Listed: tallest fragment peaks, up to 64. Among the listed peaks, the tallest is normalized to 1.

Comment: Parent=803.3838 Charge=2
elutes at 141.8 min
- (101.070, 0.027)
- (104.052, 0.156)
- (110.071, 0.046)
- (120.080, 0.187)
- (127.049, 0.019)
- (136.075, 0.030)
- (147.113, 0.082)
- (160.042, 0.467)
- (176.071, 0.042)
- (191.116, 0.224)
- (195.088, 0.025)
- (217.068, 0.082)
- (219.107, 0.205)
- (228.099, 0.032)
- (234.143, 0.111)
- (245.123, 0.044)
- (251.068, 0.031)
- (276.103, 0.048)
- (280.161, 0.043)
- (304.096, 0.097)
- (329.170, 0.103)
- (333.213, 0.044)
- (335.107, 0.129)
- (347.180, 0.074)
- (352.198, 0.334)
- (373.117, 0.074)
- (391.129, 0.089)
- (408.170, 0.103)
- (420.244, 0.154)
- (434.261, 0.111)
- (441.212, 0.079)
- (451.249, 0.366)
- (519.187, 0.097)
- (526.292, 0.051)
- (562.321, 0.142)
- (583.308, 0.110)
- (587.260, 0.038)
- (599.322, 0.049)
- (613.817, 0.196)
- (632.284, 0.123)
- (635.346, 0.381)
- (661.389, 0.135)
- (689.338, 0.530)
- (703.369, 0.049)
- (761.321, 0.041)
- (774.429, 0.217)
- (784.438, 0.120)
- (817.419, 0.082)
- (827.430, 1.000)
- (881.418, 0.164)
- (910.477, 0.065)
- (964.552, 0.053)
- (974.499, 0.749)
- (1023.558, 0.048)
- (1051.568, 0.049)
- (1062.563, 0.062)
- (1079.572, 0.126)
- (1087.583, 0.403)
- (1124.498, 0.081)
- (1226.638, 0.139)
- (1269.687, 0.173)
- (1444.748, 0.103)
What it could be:
  N(+0.98)GMSQLFPFYSVSK	0.95
Modified residues: deamidation on N1
Precursor mass error: -0.9 ppm
Explained intensity: 38%
Bond coverage: 10 of 13
From protein: Zgc:101858 (HPBE_LOCUS15558, A0A3P8BDV2)
Protein positions: 58-71
Species: Heligmosomoides polygyrus
Observed mass: 1604.753 Da
Order taken from the database: N1-M3, P8-F9
Fragment annotation:
- 101.070: immonium Q
- 104.052: immonium M
- 120.080: immonium F
- 136.075: immonium Y
- 147.113: y1
- 234.143: y2
- 276.103: a3
- 304.096: b3
- 333.213: y3
- 373.117: b4-18
- 391.129: b4
- 420.244: y4
- 519.187: b5
- 583.308: y5
- 599.322: y10-18(2+)
- 827.430: y7
- 974.499: y8
- 1087.583: y9

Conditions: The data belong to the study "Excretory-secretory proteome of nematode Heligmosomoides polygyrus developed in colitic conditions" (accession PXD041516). Sample species: Heligmosomoides polygyrus bakeri. Conditions of this sample: material: excretory-secretory products; time: L4 stage (6 days post infection). The proteins underwent trypsin digestion. The instrument in this experiment was LTQ Orbitrap Elite.